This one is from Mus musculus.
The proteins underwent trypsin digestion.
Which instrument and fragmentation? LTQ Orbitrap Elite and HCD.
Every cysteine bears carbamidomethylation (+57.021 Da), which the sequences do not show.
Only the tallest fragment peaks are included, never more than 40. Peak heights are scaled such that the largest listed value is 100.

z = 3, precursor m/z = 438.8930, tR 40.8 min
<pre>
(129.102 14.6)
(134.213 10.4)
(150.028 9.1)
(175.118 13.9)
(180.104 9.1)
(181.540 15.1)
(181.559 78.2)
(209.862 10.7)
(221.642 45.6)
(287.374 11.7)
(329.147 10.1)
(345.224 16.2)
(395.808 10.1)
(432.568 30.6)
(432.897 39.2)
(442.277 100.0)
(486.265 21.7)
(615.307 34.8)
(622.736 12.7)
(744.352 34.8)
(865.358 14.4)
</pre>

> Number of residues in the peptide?
Length: 11 residues.

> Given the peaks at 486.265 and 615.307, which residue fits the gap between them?
Delta = 129.042; match: glutamate (E) (residue mass 129.043).

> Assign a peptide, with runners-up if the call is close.
TREVEEEPGLR
Assignment confidence: 99%

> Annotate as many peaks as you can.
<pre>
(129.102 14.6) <unknown>
(134.213 10.4) <unknown>
(150.028 9.1) <unknown>
(175.118 13.9) <y1>
(180.104 9.1) <unknown>
(181.540 15.1) <unknown>
(181.559 78.2) <unknown>
(209.862 10.7) <unknown>
(221.642 45.6) <y4^2>
(287.374 11.7) <unknown>
(329.147 10.1) <unknown>
(345.224 16.2) <y3>
(395.808 10.1) <unknown>
(432.568 30.6) <unknown>
(432.897 39.2) <unknown>
(442.277 100.0) <y4>
(486.265 21.7) <b4>
(615.307 34.8) <b5>
(622.736 12.7) <unknown>
(744.352 34.8) <b6>
(865.358 14.4) <unknown>
</pre>

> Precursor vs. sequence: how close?
Error -0.3 ppm vs. calculated m/z 438.8931.

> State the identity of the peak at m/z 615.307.
The peak at m/z 615.307 is b5: the first 5 residues (TREVE), charge 1+.

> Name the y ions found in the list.
y1, y3 and y4.

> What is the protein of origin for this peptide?
Hypoxia up-regulated protein 1 (Hyou1, Q9JKR6), residues 450 to 460.